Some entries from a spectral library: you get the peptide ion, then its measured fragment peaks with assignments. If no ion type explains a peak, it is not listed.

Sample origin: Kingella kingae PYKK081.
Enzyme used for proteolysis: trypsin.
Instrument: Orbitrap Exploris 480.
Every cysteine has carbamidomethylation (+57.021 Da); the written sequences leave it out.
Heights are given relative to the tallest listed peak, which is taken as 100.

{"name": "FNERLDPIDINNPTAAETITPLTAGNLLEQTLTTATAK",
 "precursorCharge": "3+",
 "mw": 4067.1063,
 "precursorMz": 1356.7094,
 "ions": [
  {"mz": 147.113, "intensity": 7, "annotation": "y1"},
  {"mz": 183.150, "intensity": 11, "annotation": "internal PI-CO"},
  {"mz": 211.144, "intensity": 8, "annotation": "internal PI"},
  {"mz": 215.141, "intensity": 13, "annotation": "internal TI"},
  {"mz": 218.150, "intensity": 8, "annotation": "y2"},
  {"mz": 229.093, "intensity": 9, "annotation": "internal NN"},
  {"mz": 252.135, "intensity": 14, "annotation": "internal PTA-H2O"},
  {"mz": 270.146, "intensity": 10, "annotation": "internal PTA"},
  {"mz": 294.181, "intensity": 14, "annotation": "internal ITP-H2O"},
  {"mz": 312.193, "intensity": 17, "annotation": "internal ITP"},
  {"mz": 316.188, "intensity": 10, "annotation": "internal TIT"},
  {"mz": 319.200, "intensity": 13, "annotation": "y3"},
  {"mz": 326.172, "intensity": 13, "annotation": "internal LDP"},
  {"mz": 341.184, "intensity": 12, "annotation": "internal PTAA"},
  {"mz": 383.228, "intensity": 7, "annotation": "internal PLTA"},
  {"mz": 390.233, "intensity": 13, "annotation": "y4"},
  {"mz": 470.228, "intensity": 15, "annotation": "internal PTAAE"},
  {"mz": 491.284, "intensity": 15, "annotation": "y5"},
  {"mz": 571.271, "intensity": 9, "annotation": "internal PTAAET"},
  {"mz": 592.333, "intensity": 29, "annotation": "y6"},
  {"mz": 705.412, "intensity": 12, "annotation": "y7"},
  {"mz": 721.366, "intensity": 12, "annotation": "b12++"},
  {"mz": 775.372, "intensity": 100, "annotation": "b6"},
  {"mz": 806.462, "intensity": 25, "annotation": "y8"},
  {"mz": 891.452, "intensity": 19, "annotation": "b16++"},
  {"mz": 913.496, "intensity": 9, "annotation": "y18-NH3++"},
  {"mz": 934.530, "intensity": 24, "annotation": "y9"},
  {"mz": 985.512, "intensity": 33, "annotation": "b8"},
  {"mz": 1006.490, "intensity": 8, "annotation": "b18++"},
  {"mz": 1045.543, "intensity": 12, "annotation": "y10-H2O"},
  {"mz": 1063.557, "intensity": 42, "annotation": "y10"},
  {"mz": 1100.541, "intensity": 72, "annotation": "b9"},
  {"mz": 1176.655, "intensity": 48, "annotation": "y11"},
  {"mz": 1213.624, "intensity": 39, "annotation": "b10"},
  {"mz": 1289.723, "intensity": 13, "annotation": "y12"},
  {"mz": 1327.668, "intensity": 35, "annotation": "b11"},
  {"mz": 1403.801, "intensity": 8, "annotation": "y13"},
  {"mz": 1424.699, "intensity": 15, "annotation": "b12-NH3"},
  {"mz": 1441.714, "intensity": 100, "annotation": "b12"},
  {"mz": 1460.809, "intensity": 29, "annotation": "y14"},
  {"mz": 1531.837, "intensity": 24, "annotation": "y15"},
  {"mz": 1632.882, "intensity": 31, "annotation": "y16"},
  {"mz": 1639.810, "intensity": 11, "annotation": "b14"},
  {"mz": 1693.840, "intensity": 19, "annotation": "b15-NH3"},
  {"mz": 1710.843, "intensity": 8, "annotation": "b15"},
  {"mz": 1781.872, "intensity": 7, "annotation": "b16"},
  {"mz": 1843.027, "intensity": 84, "annotation": "y18"},
  {"mz": 1944.064, "intensity": 20, "annotation": "y19"},
  {"mz": 1993.966, "intensity": 19, "annotation": "b18-H2O"}
]}
Confidence: 99%